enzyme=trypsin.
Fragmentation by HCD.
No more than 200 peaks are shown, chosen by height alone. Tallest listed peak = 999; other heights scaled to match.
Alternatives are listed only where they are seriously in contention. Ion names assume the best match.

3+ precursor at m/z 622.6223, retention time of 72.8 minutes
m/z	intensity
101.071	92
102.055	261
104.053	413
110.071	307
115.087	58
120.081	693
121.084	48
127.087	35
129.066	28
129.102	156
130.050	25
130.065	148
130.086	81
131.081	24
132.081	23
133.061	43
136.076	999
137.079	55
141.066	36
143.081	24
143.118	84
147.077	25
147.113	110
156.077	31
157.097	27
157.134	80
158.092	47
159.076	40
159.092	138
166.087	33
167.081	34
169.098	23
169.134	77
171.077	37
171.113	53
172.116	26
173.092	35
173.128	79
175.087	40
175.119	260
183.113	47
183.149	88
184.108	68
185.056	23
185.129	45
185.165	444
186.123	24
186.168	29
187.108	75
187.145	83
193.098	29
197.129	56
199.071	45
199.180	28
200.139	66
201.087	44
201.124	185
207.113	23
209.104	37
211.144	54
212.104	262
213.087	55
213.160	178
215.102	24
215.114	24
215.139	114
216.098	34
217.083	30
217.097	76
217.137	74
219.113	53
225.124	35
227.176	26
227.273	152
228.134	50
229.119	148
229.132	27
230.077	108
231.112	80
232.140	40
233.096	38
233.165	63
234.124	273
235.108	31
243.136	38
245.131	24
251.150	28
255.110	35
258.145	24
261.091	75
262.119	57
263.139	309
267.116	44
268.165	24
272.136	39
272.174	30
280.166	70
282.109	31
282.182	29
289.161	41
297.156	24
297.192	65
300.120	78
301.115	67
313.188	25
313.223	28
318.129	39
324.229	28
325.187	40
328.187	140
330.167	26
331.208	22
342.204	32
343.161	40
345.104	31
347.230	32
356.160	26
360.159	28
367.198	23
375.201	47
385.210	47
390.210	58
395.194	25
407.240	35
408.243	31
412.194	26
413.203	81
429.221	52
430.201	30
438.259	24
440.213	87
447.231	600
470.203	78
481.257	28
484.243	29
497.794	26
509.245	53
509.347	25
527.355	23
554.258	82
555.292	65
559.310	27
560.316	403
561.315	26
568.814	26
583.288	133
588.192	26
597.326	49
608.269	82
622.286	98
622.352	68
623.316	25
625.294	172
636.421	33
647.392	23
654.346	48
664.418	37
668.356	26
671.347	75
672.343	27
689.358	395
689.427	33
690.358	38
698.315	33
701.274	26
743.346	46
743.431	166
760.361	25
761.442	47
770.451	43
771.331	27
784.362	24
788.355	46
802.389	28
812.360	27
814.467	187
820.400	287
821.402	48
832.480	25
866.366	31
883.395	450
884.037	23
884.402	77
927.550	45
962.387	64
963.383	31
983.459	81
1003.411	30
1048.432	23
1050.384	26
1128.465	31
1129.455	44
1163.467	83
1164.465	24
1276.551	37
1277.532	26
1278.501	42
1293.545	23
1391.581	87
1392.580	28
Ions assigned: 175.119 -> y1, 289.161 -> y2, 390.210 -> y3, 447.231 -> y4, 560.316 -> y5, 689.358 -> y6, 820.400 -> y7, 983.459 -> y8, 356.160 -> b3, 470.203 -> b4, 583.288 -> b5, 698.315 -> b6, 812.360 -> b7, 883.395 -> b8, 158.092 -> y1-NH3, 272.136 -> y2-NH3, 429.221 -> y4-H2O, 430.201 -> y4-NH3, 215.114 -> y4-H2O++, 671.347 -> y6-H2O, 802.389 -> y7-H2O, 866.366 -> b8-NH3, 231.112 -> a2, 555.292 -> a5, 784.362 -> a7, 131.081 -> int GT-CO, 141.066 -> int GT-H2O, 143.118 -> int LG-CO, 159.076 -> int GT, 171.113 -> int LG, 184.108 -> int PN-CO, 200.139 -> int NI-CO, 201.124 -> int ID-CO, 207.113 -> int AY-CO, 212.104 -> int PN, 215.139 -> int EL-CO, 216.098 -> int TN, 225.124 -> int EL-H2O, 228.134 -> int NI, 229.119 -> int ID, 230.077 -> int DN, 233.096 -> int ME-CO, 235.108 -> int AY, 243.136 -> int EL, 261.091 -> int ME, 301.115 -> int DNA, 325.187 -> int PNI, 343.161 -> int NID, 440.213 -> int PNID, 554.258 -> int PNIDN, 625.294 -> int PNIDNA, 101.071 -> imm(Q), 102.055 -> imm(E), 104.053 -> imm(M), 120.081 -> imm(F), 136.076 -> imm(Y), 121.084 -> imm(F) isotope, 137.079 -> imm(Y) isotope, 561.315 -> y5 isotope, 690.358 -> y6 isotope, 821.402 -> y7 isotope, 884.402 -> b8 isotope
ID: [Gln->pyro-Glu]-QFPNIDNAYMELGTNR
Assignment confidence: 99%
Modified residues: cyclisation to pyroglutamate on the N-terminus
Formula: C81H120N22O27S
Calculated monoisotopic mass: 1864.8414 Da
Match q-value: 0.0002